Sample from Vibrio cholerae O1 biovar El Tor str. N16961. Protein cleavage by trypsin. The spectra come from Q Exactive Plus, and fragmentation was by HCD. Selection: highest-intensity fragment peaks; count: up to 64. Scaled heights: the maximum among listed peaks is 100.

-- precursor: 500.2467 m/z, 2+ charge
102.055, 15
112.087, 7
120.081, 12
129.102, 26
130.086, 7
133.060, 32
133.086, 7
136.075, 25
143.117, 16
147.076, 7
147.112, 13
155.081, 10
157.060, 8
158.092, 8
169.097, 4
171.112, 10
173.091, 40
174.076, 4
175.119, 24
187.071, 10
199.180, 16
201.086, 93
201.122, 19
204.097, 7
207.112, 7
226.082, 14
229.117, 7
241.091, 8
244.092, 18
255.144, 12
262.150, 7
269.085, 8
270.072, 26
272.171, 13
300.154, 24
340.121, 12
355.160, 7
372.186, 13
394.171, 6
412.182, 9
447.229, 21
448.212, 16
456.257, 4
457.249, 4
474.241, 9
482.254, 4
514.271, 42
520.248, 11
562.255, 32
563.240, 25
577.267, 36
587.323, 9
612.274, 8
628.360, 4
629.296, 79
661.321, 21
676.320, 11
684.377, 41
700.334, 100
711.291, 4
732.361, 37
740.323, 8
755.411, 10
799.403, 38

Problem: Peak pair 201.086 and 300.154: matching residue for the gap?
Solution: Subtraction gives 99.068, which matches the residue mass of valine (V) (99.068).

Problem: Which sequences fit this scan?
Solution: {"AEVAN(deam)GANPR": 0.99}

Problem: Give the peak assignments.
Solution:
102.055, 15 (E immonium)
112.087, 7 (R-NH3 immonium)
120.081, 12 (?)
129.102, 26 (?)
130.086, 7 (?)
133.060, 32 (?)
133.086, 7 (?)
136.075, 25 (?)
143.117, 16 (internal-VA-CO)
147.076, 7 (?)
147.112, 13 (?)
155.081, 10 (?)
157.060, 8 (?)
158.092, 8 (y1-NH3)
169.097, 4 (?)
171.112, 10 (internal-VA)
173.091, 40 (a2)
174.076, 4 (?)
175.119, 24 (y1)
187.071, 10 (internal-AN(deam))
199.180, 16 (?)
201.086, 93 (b2)
201.122, 19 (internal-EV-CO)
204.097, 7 (?)
207.112, 7 (?)
226.082, 14 (?)
229.117, 7 (internal-EV)
241.091, 8 (?)
244.092, 18 (internal-AN(deam)G)
255.144, 12 (y2-NH3)
262.150, 7 (?)
269.085, 8 (?)
270.072, 26 (?)
272.171, 13 (y2)
300.154, 24 (b3)
340.121, 12 (?)
355.160, 7 (?)
372.186, 13 (?)
394.171, 6 (?)
412.182, 9 (?)
447.229, 21 (?)
448.212, 16 (?)
456.257, 4 (?)
457.249, 4 (y4)
474.241, 9 (?)
482.254, 4 (?)
514.271, 42 (y5)
520.248, 11 (?)
562.255, 32 (?)
563.240, 25 (?)
577.267, 36 (?)
587.323, 9 (?)
612.274, 8 (y6-NH3)
628.360, 4 (?)
629.296, 79 (y6)
661.321, 21 (?)
676.320, 11 (?)
684.377, 41 (?)
700.334, 100 (y7)
711.291, 4 (b8-NH3)
732.361, 37 (?)
740.323, 8 (?)
755.411, 10 (?)
799.403, 38 (y8)

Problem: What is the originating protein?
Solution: Tyrosine--tRNA ligase 2 (tyrS2, Q9KU92), residues 276 to 285.

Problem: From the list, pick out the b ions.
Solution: b2 and b3.

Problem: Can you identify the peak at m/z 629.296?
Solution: m/z 629.296 is y6: the last 6 residues (NGANPR), charge 1+.